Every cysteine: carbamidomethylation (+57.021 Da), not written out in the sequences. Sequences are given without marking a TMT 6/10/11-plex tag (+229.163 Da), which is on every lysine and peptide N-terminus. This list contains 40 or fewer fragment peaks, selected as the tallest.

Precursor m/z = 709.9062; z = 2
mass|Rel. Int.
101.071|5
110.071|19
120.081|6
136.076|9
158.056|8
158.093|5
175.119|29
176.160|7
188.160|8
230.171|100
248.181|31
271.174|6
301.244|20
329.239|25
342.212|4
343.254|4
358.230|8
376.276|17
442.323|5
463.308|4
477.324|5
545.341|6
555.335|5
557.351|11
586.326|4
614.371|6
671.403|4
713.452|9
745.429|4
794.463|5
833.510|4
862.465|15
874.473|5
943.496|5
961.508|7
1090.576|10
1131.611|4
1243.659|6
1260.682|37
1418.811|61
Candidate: VLDTSESVALR
Confidence: 0.99
Calculated monoisotopic mass: 1417.7979 Da
Explained intensity: 60%
Bond coverage: 8 of 10
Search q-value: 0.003
Species: Homo sapiens
Fragment matches: y1+ = 175.119; y5+ = 545.341; y8+ = 862.465; y10+ = 1090.576; b1+ = 329.239; b2+ = 442.323; b3+ = 557.351; b5+ = 745.429; b6+ = 874.473; b7+ = 961.508; b9+ = 1131.611; y1-NH3+ = 158.093; y2-NH3+ = 271.174; y3-NH3+ = 342.212; b7-H2O+ = 943.496; a1+ = 301.244; precursor+ = 1418.811; tag ion = 230.171

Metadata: Sample from Homo sapiens. Recorded for this sample: material: esophageal biopsy; multiplexed: Barrett's esophagus, paired adjacent normal and non-Barrett's control biopsies. Enzymatic digestion was performed using trypsin. Measurements were performed with Q Exactive HF-X as the instrument. Charge deconvolution was applied to those fragments whose charge was readable.